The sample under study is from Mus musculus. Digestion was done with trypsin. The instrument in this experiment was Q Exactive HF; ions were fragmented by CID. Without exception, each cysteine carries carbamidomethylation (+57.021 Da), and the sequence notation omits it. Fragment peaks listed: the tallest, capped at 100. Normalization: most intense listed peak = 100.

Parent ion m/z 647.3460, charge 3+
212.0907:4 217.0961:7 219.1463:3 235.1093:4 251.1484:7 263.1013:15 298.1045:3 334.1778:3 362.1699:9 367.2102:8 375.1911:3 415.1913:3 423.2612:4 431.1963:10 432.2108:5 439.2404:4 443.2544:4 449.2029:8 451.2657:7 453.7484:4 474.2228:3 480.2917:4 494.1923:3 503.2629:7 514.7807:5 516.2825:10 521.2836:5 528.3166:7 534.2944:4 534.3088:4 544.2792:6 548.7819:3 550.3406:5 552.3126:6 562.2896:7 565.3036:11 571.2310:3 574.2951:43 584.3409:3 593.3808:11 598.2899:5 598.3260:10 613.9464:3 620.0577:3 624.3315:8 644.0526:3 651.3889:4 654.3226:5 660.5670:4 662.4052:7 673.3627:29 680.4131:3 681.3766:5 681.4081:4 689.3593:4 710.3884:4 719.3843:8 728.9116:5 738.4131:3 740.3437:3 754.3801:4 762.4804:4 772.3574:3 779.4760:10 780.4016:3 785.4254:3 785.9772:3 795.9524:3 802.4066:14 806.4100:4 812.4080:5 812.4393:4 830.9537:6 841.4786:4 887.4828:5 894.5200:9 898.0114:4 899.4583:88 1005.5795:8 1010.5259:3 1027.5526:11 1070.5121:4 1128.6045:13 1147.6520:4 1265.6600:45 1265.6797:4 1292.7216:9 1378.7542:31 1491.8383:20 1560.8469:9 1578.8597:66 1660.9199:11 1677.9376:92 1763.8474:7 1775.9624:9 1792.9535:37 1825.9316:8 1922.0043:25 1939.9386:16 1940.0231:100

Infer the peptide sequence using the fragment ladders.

Precursor m/z 647.3460, charge 3+, neutral mass 1939.016 Da.

y series (read from the C-terminus; start 19.018, water plus a proton):
y? 503.2629: +484.2451 = an unassigned stretch
y? 574.2951: +71.0322 = A
y? 673.3627: +99.0676 = V
y? 802.4066: +129.0439 = E
y? 899.4583: +97.0517 = P
y? 1027.5526: +128.0943 = K
y? 1128.6045: +101.0519 = T
y? 1265.6600: +137.0555 = H
y? 1378.7542: +113.0942 = L/I
y? 1491.8383: +113.0841 = L/I
y? 1578.8597: +87.0214 = S
y? 1677.9376: +99.0779 = V
y? 1792.9535: +115.0159 = D
Gap from the last y ion to MH+: 147.07 = F

We read the b series from the N-terminus, starting from a proton (1.007):
b2 263.1013: +262.0940 = a gap, perhaps D + F, or M + M
b3 362.1699: +99.0686 = V
b4 449.2029: +87.0330 = S
b5 562.2896: +113.0867 = L/I
b7 812.4393: +250.1497 = a gap, perhaps H + L/I

Sequence with mass gaps: FDVSLLHTKPEVA<484.2451>. Each L may be isoleucine.

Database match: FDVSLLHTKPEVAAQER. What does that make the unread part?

AQER accounts for the 484.2451 gap (calc. 484.239).
Its calculated mass is 1939.016 Da, and the precursor gives 1939.016.

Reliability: confident
Assignments: a(2) at 235.11, int LH at 251.15, b(2) at 263.10, a(3) at 334.18, b(3) at 362.17, int HTK at 367.21, y(3)-NH3 at 415.19, b(4)-H2O at 431.20, b(4) at 449.20, int SLLH at 451.27, int LHTK at 480.29, y(4) at 503.26, b(9)++ at 521.28, a(5) at 534.29, b(5)-H2O at 544.28, b(5) at 562.29, y(5) at 574.30, y(16)+++ at 598.33, y(11)-H2O++ at 624.33, y(6) at 673.36, b(13)-H2O++ at 710.39, b(13)++ at 719.38, y(7) at 802.41, b(7) at 812.44, y(15)-NH3++ at 830.95, y(8) at 899.46, y(9)-NH3 at 1010.53, y(9) at 1027.55, y(10) at 1128.60, y(11) at 1265.66, y(12) at 1378.75, y(13) at 1491.84, y(14)-H2O at 1560.85, y(14) at 1578.86, y(15)-NH3 at 1660.92, y(15) at 1677.94, y(16)-NH3 at 1775.96, y(16) at 1792.95, precursor at 1940.02